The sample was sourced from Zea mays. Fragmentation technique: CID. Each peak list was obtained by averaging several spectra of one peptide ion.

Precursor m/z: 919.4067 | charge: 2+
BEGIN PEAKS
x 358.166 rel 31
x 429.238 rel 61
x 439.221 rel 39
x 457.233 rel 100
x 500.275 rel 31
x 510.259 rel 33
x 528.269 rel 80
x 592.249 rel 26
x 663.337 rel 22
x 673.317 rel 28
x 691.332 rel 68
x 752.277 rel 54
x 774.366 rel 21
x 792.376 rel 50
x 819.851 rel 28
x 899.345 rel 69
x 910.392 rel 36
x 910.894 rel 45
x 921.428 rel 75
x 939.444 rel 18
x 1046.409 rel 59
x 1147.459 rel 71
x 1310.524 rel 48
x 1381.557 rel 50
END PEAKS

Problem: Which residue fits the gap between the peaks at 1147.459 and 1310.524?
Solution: The observed gap, 163.065, agrees with the residue mass of tyrosine (Y), 163.063.

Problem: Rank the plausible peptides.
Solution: AGATGVAYTFFC[Carbamidomethyl]DQDSK (99%)

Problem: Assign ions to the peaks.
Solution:
mz,ion
592.25,y5
752.28,y6
899.35,y7
1046.41,y8
1147.46,y9
1310.52,y10
1381.56,y11
819.85,y14^2+
358.17,b5
457.23,b6
528.27,b7
691.33,b8
792.38,b9
939.44,b10
439.22,b6-18
510.26,b7-18
673.32,b8-18
774.37,b9-18
921.43,b10-18
429.24,a6
500.28,a7
663.34,a8
910.39,prec-18^2+
910.89,prec-18^2+ isotope

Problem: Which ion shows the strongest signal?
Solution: m/z 457.233 is identified as b6, representing the first 6 residues (AGATGV), charge 1+.

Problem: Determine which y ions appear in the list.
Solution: y5, y6, y7, y8, y9, y10, y11 and y14.

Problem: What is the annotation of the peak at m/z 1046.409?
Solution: m/z 1046.409 = y8; the last 8 residues (FFCDQDSK), charge 1+.

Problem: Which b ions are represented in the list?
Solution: b5, b6, b7, b8, b9 and b10.